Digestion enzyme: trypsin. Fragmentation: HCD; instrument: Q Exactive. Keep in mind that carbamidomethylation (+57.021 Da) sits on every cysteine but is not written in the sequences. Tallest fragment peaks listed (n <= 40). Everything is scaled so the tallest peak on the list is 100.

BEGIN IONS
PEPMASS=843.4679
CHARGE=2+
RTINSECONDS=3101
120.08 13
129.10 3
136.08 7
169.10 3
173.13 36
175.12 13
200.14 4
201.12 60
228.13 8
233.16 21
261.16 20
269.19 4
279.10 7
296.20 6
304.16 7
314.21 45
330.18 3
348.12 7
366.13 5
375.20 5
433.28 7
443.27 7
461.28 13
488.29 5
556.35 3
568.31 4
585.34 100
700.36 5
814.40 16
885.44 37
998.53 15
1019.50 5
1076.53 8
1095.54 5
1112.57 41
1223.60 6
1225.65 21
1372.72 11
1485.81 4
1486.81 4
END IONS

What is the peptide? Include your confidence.
TVLFINLANDPAIER
P(correct): 99%

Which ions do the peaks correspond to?
175.12 is y(1), 304.16 is y(2), 488.29 is y(4), 585.34 is y(5), 700.36 is y(6), 814.40 is y(7), 885.44 is y(8), 998.53 is y(9), 1112.57 is y(10), 1225.65 is y(11), 1372.72 is y(12), 1485.81 is y(13), 201.12 is b(2), 314.21 is b(3), 461.28 is b(4), 568.31 is y(5)-17, 1095.54 is y(10)-17, 296.20 is b(3)-18, 443.27 is b(4)-18, 556.35 is b(5)-18, 173.13 is a(2), 433.28 is a(4), 169.10 is int PA, 200.14 is int IN-28, 228.13 is int IN, 233.16 is int LF-28, 261.16 is int LF, 375.20 is int FIN, 120.08 is imm. F, 1486.81 is y(13) iso1